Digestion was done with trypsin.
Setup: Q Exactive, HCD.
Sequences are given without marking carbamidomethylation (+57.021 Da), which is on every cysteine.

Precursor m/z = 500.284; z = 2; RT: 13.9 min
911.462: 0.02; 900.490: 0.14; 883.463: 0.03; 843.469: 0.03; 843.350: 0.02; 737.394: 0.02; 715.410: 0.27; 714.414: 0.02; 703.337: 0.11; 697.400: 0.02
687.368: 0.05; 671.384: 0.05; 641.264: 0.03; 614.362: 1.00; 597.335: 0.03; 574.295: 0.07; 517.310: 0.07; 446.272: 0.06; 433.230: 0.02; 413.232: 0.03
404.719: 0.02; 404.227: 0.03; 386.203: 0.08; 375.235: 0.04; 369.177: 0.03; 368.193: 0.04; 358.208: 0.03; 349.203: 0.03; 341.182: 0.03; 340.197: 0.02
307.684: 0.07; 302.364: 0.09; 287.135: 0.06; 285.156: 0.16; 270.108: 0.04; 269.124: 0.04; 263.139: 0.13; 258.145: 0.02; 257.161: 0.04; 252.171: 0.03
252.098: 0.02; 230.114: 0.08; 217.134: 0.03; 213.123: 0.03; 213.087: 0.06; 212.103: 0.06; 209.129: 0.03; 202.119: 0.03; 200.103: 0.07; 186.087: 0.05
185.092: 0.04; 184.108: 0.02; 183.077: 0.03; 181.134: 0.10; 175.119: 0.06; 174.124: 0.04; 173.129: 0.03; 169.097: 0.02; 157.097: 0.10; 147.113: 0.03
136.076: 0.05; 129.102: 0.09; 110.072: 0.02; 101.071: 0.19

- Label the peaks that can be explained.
  175.12 y1; 375.24 y3; 446.27 y4; 517.31 y5; 614.36 y6; 307.68 y6 2+; 715.41 y7; 358.21 y7 2+; 843.47 y8; 900.49 y9; 157.10 b2; 285.16 b3; 386.20 b4; 597.34 y6-NH3; 697.40 y7-H2O; 349.20 y7-H2O 2+; 413.23 y8-H2O 2+; 883.46 y9-NH3; 368.19 b4-H2O; 369.18 b4-NH3; 129.10 a2; 257.16 a3; 169.10 internal PA; 186.09 internal GQ; 202.12 internal QT-CO; 212.10 internal QT-H2O; 230.11 internal QT; 269.12 internal GQT-H2O; 287.14 internal GQT; 341.18 internal TPAA; 101.07 Imm-Q

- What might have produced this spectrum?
  1. VGQTPAASLR | 99%

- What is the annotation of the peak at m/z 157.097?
  m/z 157.097 is b2: the first 2 residues (VG), charge 1+.